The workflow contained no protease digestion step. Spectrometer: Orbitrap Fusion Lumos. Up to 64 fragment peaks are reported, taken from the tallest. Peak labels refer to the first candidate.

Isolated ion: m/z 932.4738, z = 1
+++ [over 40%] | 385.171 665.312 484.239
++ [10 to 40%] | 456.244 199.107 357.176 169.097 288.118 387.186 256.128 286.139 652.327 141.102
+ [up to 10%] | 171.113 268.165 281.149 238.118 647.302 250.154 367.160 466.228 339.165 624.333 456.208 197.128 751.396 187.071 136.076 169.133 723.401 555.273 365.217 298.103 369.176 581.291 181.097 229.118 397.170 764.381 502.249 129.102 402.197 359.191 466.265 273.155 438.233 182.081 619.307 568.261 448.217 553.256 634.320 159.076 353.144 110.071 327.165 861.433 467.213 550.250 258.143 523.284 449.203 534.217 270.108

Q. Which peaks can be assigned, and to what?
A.
  182.081 y(1)
  281.149 y(2)
  467.213 y(4)
  568.261 y(5)
  665.312 y(6)
  764.381 y(7)
  861.433 y(8)
  169.097 b(2)
  268.165 b(3)
  365.217 b(4)
  466.265 b(5)
  523.284 b(6)
  652.327 b(7)
  751.396 b(8)
  449.203 y(4)-H2O
  550.250 y(5)-H2O
  647.302 y(6)-H2O
  634.320 b(7)-H2O
  141.102 a(2)
  624.333 a(7)
  723.401 a(8)
  238.118 internal-PTG-H2O
  256.128 internal-PTG
  270.108 internal-TGE-H2O
  286.139 internal-GEV
  288.118 internal-TGE
  385.171 internal-PTGE
  387.186 internal-TGEV
  484.239 internal-PTGEV
  581.291 internal-PVPTGE
  136.076 immonium Y

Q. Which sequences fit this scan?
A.
  APVPTGEVY | 0.99

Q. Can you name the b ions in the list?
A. b2, b3, b4, b5, b6, b7 and b8.